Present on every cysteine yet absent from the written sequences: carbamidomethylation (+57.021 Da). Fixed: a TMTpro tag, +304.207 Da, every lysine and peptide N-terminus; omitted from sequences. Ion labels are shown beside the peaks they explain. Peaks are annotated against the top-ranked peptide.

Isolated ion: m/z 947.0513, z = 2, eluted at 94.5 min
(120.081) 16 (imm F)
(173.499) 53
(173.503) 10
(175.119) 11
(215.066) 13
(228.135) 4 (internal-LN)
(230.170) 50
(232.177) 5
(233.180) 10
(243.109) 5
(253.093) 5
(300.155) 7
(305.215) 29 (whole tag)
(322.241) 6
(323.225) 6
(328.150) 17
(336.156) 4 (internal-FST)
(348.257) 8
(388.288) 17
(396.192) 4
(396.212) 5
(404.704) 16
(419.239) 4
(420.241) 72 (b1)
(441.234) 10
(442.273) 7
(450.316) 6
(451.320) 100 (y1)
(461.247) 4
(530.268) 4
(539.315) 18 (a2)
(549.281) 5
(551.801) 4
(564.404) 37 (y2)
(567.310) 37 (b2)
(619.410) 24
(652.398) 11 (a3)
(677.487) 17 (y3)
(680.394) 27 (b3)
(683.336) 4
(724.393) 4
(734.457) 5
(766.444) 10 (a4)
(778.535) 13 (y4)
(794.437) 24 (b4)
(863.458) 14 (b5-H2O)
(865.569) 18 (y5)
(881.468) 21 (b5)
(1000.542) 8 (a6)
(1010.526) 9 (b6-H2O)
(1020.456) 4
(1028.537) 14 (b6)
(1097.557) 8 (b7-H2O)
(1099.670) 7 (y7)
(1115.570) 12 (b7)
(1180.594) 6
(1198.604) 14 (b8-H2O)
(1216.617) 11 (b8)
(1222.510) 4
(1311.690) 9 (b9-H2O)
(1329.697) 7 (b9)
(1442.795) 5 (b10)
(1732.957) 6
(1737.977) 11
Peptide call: DFLNSFSTLLK
Probability correct: 99%
Other contenders: -
Residues whose order the peaks leave open: none

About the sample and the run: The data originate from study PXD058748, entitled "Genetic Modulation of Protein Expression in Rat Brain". The biological source of the sample is Rattus norvegicus. Sample details: material: whole brain. The proteins had been digested by trypsin. MS/MS on Orbitrap Fusion, fragmentation by HCD.